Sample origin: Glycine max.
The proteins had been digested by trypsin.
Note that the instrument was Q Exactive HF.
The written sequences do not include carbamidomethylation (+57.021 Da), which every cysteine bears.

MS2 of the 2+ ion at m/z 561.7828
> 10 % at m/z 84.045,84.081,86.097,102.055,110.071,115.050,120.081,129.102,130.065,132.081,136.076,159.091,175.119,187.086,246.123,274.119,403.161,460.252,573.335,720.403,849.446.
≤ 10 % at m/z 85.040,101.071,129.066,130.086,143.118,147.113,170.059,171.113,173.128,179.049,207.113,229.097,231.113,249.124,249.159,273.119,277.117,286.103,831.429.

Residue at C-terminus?
Arginine, written R.

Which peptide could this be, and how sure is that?
* SWEFLGLDR	0.99

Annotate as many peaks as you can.
y1 = 175.119, y4 = 460.252, y5 = 573.335, y6 = 720.403, y7 = 849.446, b2 = 274.119, b3 = 403.161, y2-NH3 = 273.119, y7-H2O = 831.429, a2 = 246.123, internal LG-CO = 143.118, internal LG = 171.113, internal EF-CO = 249.124, internal EF = 277.117, E-H2O immonium = 84.045, L/I immonium = 86.097, E immonium = 102.055, F immonium = 120.081, W immonium = 159.091

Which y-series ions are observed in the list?
y1, y4, y5, y6 and y7.